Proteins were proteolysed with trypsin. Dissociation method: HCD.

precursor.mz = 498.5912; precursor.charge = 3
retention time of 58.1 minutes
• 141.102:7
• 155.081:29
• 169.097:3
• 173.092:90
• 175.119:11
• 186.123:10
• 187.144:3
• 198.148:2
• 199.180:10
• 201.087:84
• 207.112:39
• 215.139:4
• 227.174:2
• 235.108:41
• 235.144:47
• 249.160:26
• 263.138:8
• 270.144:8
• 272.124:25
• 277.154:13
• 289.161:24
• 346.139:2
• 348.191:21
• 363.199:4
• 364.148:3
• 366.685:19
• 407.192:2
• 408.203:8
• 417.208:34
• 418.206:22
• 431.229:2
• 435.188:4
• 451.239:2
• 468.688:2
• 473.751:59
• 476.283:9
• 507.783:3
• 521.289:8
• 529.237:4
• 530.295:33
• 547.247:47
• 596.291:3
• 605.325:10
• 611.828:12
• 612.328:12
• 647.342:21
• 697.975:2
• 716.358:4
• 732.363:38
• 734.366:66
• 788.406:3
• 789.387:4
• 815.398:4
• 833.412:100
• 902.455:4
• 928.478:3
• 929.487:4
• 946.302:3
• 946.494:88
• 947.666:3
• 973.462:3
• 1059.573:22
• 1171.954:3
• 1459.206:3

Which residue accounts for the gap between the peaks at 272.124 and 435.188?
The difference is 163.064, which corresponds to tyrosine (Y), residue mass 163.063.

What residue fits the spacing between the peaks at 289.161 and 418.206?
Observed 129.045, residue mass 129.043, matched to glutamate (E).

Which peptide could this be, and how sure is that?
AEAYILTK(cam)EEGGR (probable)

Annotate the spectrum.
175.119	y1
289.161	y3
418.206	y4
547.247	y5
732.363	y6
366.685	y6(2+)
833.412	y7
417.208	y7(2+)
946.494	y8
473.751	y8(2+)
1059.573	y9
530.295	y9(2+)
611.828	y10(2+)
647.342	y11(2+)
201.087	b2
272.124	b3
435.188	b4
529.237	y5-H2O
815.398	y7-H2O
408.203	y7-H2O(2+)
928.478	y8-H2O
521.289	y9-H2O(2+)
173.092	a2
407.192	a4
187.144	int. LT-CO
199.180	int. IL-CO
207.112	int. AY-CO
215.139	int. LT
227.174	int. IL
235.108	int. AY
249.160	int. YI-CO
277.154	int. YI
346.139	int. EAY-H2O
348.191	int. AYI
364.148	int. EAY
612.328	y10(2+) isotope
929.487	y8-H2O isotope

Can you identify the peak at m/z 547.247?
The peak at m/z 547.247 is the ion y5, which here means the last 5 residues (EEGGR), charge 1+.

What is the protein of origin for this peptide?
Elongation factor Tu (tuf, Q6MJ00, Bdellovibrio bacteriovorus), residues 309 to 321.